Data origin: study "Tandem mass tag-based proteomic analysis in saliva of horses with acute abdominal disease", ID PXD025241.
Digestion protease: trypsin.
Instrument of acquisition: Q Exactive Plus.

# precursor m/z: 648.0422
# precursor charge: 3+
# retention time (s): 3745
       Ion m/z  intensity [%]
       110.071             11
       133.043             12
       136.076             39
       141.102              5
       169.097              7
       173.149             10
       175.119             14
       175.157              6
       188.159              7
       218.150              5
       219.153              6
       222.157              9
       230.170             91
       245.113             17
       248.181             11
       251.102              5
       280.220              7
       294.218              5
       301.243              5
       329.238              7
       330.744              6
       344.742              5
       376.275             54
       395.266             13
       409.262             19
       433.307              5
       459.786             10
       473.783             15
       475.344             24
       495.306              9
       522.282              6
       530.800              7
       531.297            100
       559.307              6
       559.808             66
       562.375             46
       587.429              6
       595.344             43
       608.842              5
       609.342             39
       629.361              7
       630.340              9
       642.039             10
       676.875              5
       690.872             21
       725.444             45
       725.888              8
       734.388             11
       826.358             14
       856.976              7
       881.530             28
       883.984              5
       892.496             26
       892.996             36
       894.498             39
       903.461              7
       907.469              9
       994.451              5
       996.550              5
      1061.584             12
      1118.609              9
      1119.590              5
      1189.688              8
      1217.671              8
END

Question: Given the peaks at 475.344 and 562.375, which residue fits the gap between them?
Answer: The interval measures 87.031 and matches serine (S), residue mass 87.032.

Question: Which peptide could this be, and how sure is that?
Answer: [TMT6plex]-K[TMT6plex]TEEDGVYSVK[TMT6plex]
ID confidence: secure, 99%

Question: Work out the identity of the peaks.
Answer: b5²⁺ at 531.297, intact tag at 230.170, b6²⁺ at 559.808, y1 at 376.275, y3 at 562.375, y4 at 725.444, b7²⁺ at 609.342, Imm-Y at 136.076, y6 at 881.530, y2 at 475.344, b8²⁺ at 690.872, b3²⁺ at 409.262, b4²⁺ at 473.783, b5 at 1061.584, b9²⁺ at 734.388, precursor-H2O³⁺ at 642.039, b6 at 1118.609, a7 at 1189.688, b7 at 1217.671, b1 at 587.429, y7 at 996.550, b2²⁺ at 344.742, b1²⁺ at 294.218, internal YS at 251.102

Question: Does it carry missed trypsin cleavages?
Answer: Missed cleavage count: 1; located after K1.

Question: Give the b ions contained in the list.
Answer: b1, b2, b3, b4, b5, b6, b7, b8 and b9.

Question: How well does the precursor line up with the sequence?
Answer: Computed m/z 648.0415, giving +1.0 ppm error.

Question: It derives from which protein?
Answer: Lipocalin/cytosolic fatty-acid binding domain-containing protein (LOC100053601, A0A5F5PQP7), residues 140 to 150; number of other genes with the same peptide: 1.